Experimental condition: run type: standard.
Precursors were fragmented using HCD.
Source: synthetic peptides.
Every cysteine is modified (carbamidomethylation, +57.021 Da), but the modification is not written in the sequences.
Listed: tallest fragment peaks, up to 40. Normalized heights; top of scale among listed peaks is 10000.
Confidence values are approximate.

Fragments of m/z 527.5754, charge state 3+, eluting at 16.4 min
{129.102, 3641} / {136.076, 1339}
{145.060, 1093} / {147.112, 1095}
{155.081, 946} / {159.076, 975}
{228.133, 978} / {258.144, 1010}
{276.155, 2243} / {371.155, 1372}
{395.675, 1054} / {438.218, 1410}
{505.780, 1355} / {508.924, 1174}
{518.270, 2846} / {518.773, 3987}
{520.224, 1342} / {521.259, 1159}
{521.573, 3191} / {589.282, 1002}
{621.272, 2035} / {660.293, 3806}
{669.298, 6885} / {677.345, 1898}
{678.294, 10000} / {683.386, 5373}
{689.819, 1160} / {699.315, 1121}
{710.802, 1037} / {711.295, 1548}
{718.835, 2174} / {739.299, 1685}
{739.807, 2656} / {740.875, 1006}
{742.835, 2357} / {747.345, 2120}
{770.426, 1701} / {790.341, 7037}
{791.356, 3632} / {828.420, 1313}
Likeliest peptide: SGVCKEEIGTEDEK (99%)
PTMs: only the fixed ones
Share of listed intensity explained: 50%
Neutral mass: 1579.704 Da
Residues the ladder does not order: K5-E7, E11-D12
Identified fragments:
678.294	y6+
790.341	b7+
669.298	y11++
129.102	y1-H2O+
521.573	p-H2O+++
276.155	y2+
718.835	y12++
747.345	y13++
621.272	y5+
520.224	y4+
147.112	y1+
145.060	b2+
395.675	b7++
258.144	y2-H2O+
589.282	y10++
159.076	internal-GT